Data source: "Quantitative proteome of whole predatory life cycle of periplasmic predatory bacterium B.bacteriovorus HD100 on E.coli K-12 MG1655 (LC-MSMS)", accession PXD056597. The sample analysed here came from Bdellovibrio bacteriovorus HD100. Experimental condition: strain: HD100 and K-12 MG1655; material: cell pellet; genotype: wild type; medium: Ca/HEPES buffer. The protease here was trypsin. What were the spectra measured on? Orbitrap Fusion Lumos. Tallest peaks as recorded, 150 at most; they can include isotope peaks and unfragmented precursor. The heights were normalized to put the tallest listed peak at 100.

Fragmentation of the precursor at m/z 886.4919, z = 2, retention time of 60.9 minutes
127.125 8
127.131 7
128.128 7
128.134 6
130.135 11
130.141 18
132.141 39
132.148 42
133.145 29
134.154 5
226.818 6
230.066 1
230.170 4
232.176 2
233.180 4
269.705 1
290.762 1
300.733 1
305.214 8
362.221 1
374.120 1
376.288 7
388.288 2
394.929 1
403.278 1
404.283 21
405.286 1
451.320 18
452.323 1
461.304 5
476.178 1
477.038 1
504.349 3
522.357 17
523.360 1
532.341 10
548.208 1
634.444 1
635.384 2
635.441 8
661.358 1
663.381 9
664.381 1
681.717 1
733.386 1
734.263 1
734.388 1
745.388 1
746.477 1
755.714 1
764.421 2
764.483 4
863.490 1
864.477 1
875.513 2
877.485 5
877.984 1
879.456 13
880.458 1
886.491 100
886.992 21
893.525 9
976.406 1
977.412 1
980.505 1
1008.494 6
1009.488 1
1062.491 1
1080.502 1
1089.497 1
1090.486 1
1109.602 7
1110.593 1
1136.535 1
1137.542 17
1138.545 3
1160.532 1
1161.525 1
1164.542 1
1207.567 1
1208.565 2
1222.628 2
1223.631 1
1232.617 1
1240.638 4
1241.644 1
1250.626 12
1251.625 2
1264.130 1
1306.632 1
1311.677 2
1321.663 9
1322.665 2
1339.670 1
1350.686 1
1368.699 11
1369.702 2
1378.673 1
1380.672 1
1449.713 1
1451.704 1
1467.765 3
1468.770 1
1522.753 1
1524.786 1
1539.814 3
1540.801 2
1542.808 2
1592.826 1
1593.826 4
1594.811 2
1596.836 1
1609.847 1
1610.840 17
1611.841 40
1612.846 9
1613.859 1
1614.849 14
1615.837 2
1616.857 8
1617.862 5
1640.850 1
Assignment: [+304.2071]-VGAMTDEEIAK[+304.2071] (confidence 0.99)
Modified residues: a TMTpro tag on the N-terminus and a TMTpro tag on K11
Precursor error: +0.5 ppm
Intensity explained: 76%
From protein: A rare lipoprotein A (rlpA, Q6MI39)
Location: 73-83
Residues the ladder does not order: T5-D6
Peak identities: 127.13 tag reporter, 127.13 tag reporter, 128.13 tag reporter, 128.13 tag reporter, 130.14 tag reporter, 130.14 tag reporter, 132.14 tag reporter, 132.15 tag reporter, 133.15 tag reporter, 134.15 tag reporter, 305.21 tag ion, 374.12 int. DEE, 376.29 a1, 404.28 b1, 405.29 b1 13C, 451.32 y1, 452.32 y1 13C, 461.30 b2, 504.35 a3, 522.36 y2, 523.36 y2 13C, 532.34 b3, 635.38 a4, 635.44 y3, 663.38 b4, 664.38 b4 13C, 746.48 y4-H2O, 764.48 y4, 875.51 y5-H2O, 877.49 p-H2O²⁺, 877.98 p-H2O²⁺ 13C, 879.46 b6, 880.46 b6 13C, 886.49 p²⁺, 886.99 p²⁺ 13C, 893.53 y5, 980.51 a7, 1008.49 b7, 1109.60 y7, 1137.54 b8, 1138.55 b8 13C, 1222.63 y8-H2O, 1223.63 y8-H2O 13C, 1232.62 b9-H2O, 1240.64 y8, 1241.64 y8 13C, 1250.63 b9, 1251.63 b9 13C, 1311.68 y9, 1321.66 b10, 1322.67 b10 13C, 1350.69 y10-H2O, 1368.70 y10, 1369.70 y10 13C